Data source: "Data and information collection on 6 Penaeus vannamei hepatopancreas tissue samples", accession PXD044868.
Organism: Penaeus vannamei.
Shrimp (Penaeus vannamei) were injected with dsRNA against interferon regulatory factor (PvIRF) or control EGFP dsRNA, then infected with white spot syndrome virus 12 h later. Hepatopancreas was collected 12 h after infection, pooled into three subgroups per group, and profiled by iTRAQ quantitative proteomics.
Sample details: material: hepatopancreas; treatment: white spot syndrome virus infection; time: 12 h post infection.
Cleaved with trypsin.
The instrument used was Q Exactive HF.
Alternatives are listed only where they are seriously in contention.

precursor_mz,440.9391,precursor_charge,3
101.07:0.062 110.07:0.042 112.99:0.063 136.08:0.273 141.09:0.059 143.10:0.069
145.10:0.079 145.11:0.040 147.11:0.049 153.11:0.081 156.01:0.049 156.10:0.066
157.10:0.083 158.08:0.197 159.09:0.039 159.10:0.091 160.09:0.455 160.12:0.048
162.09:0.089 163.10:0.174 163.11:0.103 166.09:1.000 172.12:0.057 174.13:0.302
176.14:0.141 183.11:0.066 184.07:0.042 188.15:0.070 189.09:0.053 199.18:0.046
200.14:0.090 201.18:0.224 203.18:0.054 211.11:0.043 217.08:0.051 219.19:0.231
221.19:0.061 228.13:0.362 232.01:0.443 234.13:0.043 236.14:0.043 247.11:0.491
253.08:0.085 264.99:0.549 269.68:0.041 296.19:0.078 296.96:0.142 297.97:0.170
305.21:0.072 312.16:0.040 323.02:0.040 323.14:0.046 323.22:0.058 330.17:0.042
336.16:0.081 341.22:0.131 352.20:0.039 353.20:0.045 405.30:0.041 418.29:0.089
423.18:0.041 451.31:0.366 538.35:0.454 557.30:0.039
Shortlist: {"LNILDTLSK[iTRAQ8plex]": "probable"}
Mods: an iTRAQ 8-plex tag on K9; Formula: C52[13C]7H105N14[15N]O18; Mass error: -0.9 ppm; Protein match: 26S proteasome non-ATPase regulatory subunit 2 (C7M84_001761, A0A3R7N7T1); Organism: Penaeus vannamei; Stretches of unproven order: L1-N2, L4-L7
Fragment ions: a2+ 200.14; b2-NH3+ 211.11; b2+ 228.13; y2++ 269.68; cleaved tag 305.21; b3+ 341.22; y1+ 451.31; y2+ 538.35